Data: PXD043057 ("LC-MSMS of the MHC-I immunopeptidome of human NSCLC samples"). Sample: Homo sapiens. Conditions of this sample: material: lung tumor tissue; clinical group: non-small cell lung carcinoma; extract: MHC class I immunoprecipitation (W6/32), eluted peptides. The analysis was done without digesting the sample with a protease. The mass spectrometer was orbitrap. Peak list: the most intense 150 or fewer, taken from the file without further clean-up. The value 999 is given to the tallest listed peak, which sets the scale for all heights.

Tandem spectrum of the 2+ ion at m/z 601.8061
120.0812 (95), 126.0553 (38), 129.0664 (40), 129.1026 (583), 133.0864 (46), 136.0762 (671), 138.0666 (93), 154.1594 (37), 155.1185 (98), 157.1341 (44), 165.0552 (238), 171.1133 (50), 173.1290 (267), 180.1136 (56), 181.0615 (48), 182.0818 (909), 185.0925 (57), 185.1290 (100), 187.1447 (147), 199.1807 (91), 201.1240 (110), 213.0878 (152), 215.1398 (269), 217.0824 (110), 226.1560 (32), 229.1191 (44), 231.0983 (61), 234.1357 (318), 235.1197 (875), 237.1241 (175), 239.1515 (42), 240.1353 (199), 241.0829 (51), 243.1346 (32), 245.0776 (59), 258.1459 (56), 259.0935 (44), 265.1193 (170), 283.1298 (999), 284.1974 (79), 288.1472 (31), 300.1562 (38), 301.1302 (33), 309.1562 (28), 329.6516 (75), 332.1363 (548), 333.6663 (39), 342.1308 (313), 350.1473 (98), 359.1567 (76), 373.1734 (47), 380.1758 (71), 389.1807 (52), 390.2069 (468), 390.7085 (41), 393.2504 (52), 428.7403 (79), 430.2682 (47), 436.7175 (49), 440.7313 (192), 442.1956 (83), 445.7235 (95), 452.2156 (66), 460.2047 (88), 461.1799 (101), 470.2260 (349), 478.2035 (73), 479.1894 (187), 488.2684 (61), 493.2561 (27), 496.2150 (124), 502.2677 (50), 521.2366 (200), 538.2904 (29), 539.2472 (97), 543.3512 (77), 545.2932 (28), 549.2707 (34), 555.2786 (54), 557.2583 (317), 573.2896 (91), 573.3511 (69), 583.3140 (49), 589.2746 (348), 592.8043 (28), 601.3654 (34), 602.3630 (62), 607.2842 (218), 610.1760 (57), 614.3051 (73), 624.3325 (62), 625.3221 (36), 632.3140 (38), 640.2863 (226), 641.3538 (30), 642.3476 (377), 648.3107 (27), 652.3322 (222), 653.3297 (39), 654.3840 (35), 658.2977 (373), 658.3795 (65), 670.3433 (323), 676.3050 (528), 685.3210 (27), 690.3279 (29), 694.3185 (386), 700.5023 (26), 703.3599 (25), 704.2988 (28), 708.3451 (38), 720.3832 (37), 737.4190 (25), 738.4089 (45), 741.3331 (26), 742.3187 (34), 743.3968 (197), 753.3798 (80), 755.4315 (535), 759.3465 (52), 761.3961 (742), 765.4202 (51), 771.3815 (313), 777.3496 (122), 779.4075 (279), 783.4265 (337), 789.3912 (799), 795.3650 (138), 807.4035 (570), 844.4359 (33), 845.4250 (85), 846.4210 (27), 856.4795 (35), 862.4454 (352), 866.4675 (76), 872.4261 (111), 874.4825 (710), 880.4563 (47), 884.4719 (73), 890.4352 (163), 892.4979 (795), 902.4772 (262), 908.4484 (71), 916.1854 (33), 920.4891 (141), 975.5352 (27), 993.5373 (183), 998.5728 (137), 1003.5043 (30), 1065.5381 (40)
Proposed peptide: HPDEKSIITY
Estimated probability: 99%
Also possible: n/a
Chemical formula: C54H83N13O18; Calculated mass: 1201.5979 Da; Share of listed intensity explained: 44%; Backbone bonds with an ion: 8 of 9; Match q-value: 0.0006; Source protein: Spectrin beta chain, non-erythrocytic 1 (SPTBN1, Q01082); Protein positions: 260-269; Precursor neutral mass: 1201.598 Da; Order not shown by the fragments: H1-P2
Marked peaks: [(283.1298, "y2"), (182.0818, "y1"), (235.1197, "b2"), (789.3912, "b7-H2O"), (892.4979, "a8"), (136.0762, "immonium Y"), (807.4035, "b7"), (332.1363, "b3-H2O"), (676.3050, "b6-H2O"), (694.3185, "b6"), (470.2260, "int. PDEK"), (589.2746, "b5-H2O"), (670.3433, "int. PDEKSI"), (557.2583, "int. PDEKS"), (342.1308, "int. PDE"), (779.4075, "a7"), (902.4772, "b8-H2O"), (607.2842, "b5"), (479.1894, "b4"), (265.1193, "y2-H2O"), (920.4891, "b8"), (461.1799, "b4-H2O"), (350.1473, "b3"), (460.2047, "int. DEKS"), (502.2677, "b9-H2O++"), (373.1734, "int. DEK"), (592.8043, "p-H2O++")]